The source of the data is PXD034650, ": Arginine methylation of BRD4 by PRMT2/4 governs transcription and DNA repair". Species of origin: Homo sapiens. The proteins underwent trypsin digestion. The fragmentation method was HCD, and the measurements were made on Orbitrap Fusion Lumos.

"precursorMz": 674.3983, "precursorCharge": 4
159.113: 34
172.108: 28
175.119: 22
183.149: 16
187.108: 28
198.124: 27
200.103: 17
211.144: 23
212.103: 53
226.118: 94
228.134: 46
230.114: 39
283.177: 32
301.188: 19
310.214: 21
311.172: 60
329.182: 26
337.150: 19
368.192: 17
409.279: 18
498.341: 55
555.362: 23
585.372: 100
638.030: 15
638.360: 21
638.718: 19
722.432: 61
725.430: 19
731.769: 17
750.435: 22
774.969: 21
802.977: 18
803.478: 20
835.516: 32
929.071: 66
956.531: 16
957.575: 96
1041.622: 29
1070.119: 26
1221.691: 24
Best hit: AASVVQPQPLVVVK[Carbamidomethyl]EEKIHSPIIR
Confidence: 30%
Neutral mass: 2693.564 Da
Ion assignments:
* 175.119 = y1
* 498.341 = y4
* 585.372 = y5
* 722.432 = y6
* 835.516 = y7
* 1221.691 = y10
* 802.977 = y13++
* 957.575 = y16++
* 638.718 = y16+++
* 230.114 = b3
* 329.182 = b4
* 212.103 = b3-H2O
* 311.172 = b4-H2O
* 301.188 = a4
* 159.113 = internal SV-CO
* 183.149 = internal PL-CO
* 187.108 = internal SV
* 198.124 = internal QP-CO
* 211.144 = internal PL
* 226.118 = internal QP
* 228.134 = internal VQ
* 310.214 = internal PLV
* 409.279 = internal PLVV
* 803.478 = y13++ M+1